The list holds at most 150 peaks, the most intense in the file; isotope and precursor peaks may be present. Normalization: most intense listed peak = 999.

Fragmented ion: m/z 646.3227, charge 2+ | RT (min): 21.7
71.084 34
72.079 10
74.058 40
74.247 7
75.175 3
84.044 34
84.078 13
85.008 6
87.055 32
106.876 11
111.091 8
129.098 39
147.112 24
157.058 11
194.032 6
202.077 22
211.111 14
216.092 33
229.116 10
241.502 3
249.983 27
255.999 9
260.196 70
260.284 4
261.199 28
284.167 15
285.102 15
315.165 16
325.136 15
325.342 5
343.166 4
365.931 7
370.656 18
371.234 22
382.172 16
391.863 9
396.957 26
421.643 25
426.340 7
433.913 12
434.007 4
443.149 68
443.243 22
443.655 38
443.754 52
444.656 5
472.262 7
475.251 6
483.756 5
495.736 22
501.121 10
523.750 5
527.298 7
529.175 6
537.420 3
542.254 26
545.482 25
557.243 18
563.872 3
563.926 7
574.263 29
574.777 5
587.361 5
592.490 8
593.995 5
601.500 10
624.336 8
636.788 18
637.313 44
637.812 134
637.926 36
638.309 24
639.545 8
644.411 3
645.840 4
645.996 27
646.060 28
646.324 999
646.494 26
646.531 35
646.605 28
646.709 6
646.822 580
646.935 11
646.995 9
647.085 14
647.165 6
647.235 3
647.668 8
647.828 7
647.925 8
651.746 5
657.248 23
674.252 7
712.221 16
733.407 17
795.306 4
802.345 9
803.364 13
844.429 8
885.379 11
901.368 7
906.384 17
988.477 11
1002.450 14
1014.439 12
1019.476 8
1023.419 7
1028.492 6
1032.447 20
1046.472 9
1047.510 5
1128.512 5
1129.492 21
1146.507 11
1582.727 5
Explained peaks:
  147.112 y1
  260.196 y2
  733.407 y6
  475.251 y8 2+
  229.116 b2
  343.166 b3
  674.252 b6
  802.345 b7
  1032.447 b9
  371.234 y3-H2O
  844.429 y7-H2O
  523.750 y9-NH3 2+
  211.111 b2-H2O
  657.248 b6-NH3
  885.379 b8-H2O
  1014.439 b9-H2O
  1128.512 b10-NH3
  315.165 a3
  637.313 precursor-H2O 2+
  637.812 precursor-NH3 2+
  646.324 precursor 2+
  72.079 Imm-V
  74.058 Imm-T
  84.044 Imm-E-H2O
  87.055 Imm-N
  261.199 y2 isotope
  638.309 precursor-NH3 2+ isotope
Potential peptides:
1) [Formyl]-VTNSEDKTELK (confidence 0.85)
Formula: C53H90N14O23
Precursor mass error: +0.4 ppm
Explained intensity: 47%
Bond coverage: 7 of 10

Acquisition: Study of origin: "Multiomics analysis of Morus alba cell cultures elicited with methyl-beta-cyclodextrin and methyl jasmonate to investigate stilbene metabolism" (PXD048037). The specimen is from Morus alba. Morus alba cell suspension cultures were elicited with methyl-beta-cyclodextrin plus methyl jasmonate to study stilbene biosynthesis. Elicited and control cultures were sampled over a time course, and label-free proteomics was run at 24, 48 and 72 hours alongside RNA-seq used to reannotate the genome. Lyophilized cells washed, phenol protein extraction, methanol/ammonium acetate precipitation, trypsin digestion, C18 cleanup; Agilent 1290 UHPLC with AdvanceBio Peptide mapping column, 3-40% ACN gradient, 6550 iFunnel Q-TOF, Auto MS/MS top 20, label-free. Cleavage enzyme: trypsin. These are CID spectra acquired on 6550 iFunnel Q-TOF LC/MS.